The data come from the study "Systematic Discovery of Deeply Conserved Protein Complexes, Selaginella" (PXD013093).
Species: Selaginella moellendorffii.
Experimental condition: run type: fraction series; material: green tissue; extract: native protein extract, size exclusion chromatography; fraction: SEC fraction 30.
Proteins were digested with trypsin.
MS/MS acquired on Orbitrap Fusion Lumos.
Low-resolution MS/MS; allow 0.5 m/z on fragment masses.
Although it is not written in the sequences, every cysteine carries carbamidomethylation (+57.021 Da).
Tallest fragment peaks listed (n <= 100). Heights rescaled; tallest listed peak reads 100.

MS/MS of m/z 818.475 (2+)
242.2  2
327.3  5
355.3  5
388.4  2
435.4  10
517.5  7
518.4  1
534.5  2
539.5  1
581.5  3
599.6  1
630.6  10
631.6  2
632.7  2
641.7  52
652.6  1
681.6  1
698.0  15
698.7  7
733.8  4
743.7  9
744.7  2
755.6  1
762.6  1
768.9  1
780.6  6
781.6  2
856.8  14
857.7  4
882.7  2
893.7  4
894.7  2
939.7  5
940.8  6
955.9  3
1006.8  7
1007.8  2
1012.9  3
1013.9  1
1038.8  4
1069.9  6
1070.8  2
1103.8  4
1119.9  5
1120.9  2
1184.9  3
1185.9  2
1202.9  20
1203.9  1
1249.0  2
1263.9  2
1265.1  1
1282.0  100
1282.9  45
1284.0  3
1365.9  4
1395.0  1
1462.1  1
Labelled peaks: 517.5 (y4), 630.6 (y5 +L), 743.7 (y6 +L), 856.8 (y7 +L), 955.9 (y8 +V), 1012.9 (y9 +G), 1069.9 (y10 +G), 1184.9 (y11 +D), 1282.0 (y12 +P), 641.7 (y12²⁺), 698.0 (y13²⁺ +L), 733.8 (y14²⁺ +A), 355.3 (b4), 681.6 (b8), 780.6 (b9 +V), 893.7 (b10 +L), 1006.8 (b11 +L), 1119.9 (b12 +L), 1249.0 (b13 +E), 1263.9 (y12-H2O), 435.4 (b5-NH3), 762.6 (b9-H2O), 327.3 (a4), 518.4 (y4 isotope), 631.6 (y5 isotope), 744.7 (y6 isotope), 781.6 (b9 isotope), 857.7 (y7 isotope), 894.7 (b10 isotope), 1007.8 (b11 isotope), 1013.9 (y9 isotope), 1070.8 (y10 isotope), 1120.9 (b12 isotope), 1185.9 (y11 isotope), 1265.1 (y12-H2O isotope), 1282.9 (y12 isotope)
Candidate: VAALPDGGVLLLENVR
Est. probability: 0.99
Modifications: none
Molecular formula: C73H126N20O22
Matched intensity: 82%
Cleavages seen: 12 of 15
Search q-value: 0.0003
Neutral mass: 1634.935 Da